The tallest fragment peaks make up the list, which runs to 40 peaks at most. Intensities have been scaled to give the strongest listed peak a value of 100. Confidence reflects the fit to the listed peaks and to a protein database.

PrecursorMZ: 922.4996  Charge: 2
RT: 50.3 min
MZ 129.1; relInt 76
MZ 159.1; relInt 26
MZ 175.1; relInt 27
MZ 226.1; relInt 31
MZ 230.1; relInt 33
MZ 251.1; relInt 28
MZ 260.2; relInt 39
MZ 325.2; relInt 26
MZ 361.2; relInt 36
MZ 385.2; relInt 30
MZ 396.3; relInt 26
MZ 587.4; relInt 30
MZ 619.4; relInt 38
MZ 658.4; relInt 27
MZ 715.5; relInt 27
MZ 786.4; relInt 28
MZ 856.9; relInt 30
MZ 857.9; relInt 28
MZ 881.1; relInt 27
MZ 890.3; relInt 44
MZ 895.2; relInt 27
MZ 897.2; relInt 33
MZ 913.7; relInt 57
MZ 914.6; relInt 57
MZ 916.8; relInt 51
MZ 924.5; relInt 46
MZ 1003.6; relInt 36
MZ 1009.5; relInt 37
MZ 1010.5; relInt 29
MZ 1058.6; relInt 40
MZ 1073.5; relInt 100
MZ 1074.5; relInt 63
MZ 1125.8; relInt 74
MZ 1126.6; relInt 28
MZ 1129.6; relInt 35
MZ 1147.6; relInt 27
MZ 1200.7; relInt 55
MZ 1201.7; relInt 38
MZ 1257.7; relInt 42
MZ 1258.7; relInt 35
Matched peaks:
precursor-H2O^2: 913.7
b11: 1200.7
b12: 1257.7
b9: 1058.6
y2: 260.2
b11 13C: 1201.7
b5: 619.4
y3: 361.2
b12 13C: 1258.7
b10: 1129.6
b16^2 or y16-H2O^2: 856.9
b3: 385.2
y5: 587.4
y8: 786.4
y7: 715.5
Candidate sequences:
  IRDSFPTLQAAGPETKL, probability 99%
Modified residues: none; Precursor error: +0.4 ppm; Cleavages seen: 8 of 16; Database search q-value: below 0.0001; Residues the ladder does not order: I1-D3, S4-F5, P6-Q9, P13-E14, K16-L17

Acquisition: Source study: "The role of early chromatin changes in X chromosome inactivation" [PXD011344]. The sample is from Mus musculus. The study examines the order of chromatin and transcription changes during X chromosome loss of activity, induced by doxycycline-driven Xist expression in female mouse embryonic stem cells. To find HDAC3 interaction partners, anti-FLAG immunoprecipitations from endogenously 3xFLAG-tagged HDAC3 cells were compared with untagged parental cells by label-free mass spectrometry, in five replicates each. Experimental condition: strain: TX1072 female embryonic stem cell line or derived clone; material: embryonic stem cell nuclear extract; extract: anti-FLAG immunoprecipitation, on-bead digest. The peptides result from digestion with trypsin. Which instrument and fragmentation? Orbitrap Fusion and HCD. Fragments were measured at unit resolution, so match them within 0.5 m/z.